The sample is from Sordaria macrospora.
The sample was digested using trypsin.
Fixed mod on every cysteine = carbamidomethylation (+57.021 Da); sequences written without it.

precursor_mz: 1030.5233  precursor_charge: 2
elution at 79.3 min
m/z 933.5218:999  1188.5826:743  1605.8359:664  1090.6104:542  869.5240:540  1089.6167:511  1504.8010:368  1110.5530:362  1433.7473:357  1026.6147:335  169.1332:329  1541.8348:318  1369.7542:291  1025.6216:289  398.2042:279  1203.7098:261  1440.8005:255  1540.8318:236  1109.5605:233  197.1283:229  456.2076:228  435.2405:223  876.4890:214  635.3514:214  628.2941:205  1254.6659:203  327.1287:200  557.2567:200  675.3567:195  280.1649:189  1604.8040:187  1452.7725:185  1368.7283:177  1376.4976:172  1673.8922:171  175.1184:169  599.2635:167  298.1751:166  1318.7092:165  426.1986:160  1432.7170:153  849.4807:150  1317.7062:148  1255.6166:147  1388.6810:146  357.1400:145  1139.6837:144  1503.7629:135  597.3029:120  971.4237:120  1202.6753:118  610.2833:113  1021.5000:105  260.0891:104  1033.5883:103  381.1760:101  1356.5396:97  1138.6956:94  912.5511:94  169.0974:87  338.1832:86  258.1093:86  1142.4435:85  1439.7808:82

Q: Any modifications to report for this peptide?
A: Yes: oxidation on M20.

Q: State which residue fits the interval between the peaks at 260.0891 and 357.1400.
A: Observed difference: 97.0509. Matching residue: proline (P). Residue mass: 97.0528.

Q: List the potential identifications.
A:
* SGDPVTADDLGVGGALTVLM(+15.99)R | 99%

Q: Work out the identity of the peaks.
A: 175.1184 [y1], 260.0891 [b3], 280.1649 [internal-PVT-H2O], 298.1751 [internal-PVT], 357.1400 [b4], 435.2405 [y3], 456.2076 [b5], 557.2567 [b6], 599.2635 [internal-PVTADD], 610.2833 [b7-H2O], 628.2941 [b7], 635.3514 [y5], 876.4890 [y8], 933.5218 [y9], 971.4237 [b10], 1021.5000 [precursor-H2O^2], 1089.6167 [y11], 1090.6104 [y11 isotope], 1138.6956 [y12-CH4SO], 1202.6753 [y12], 1317.7062 [y13], 1318.7092 [y13 isotope], 1439.7808 [y15-CH4SO], 1503.7629 [y15], 1540.8318 [y16-CH4SO], 1541.8348 [y16-CH4SO isotope], 1604.8040 [y16]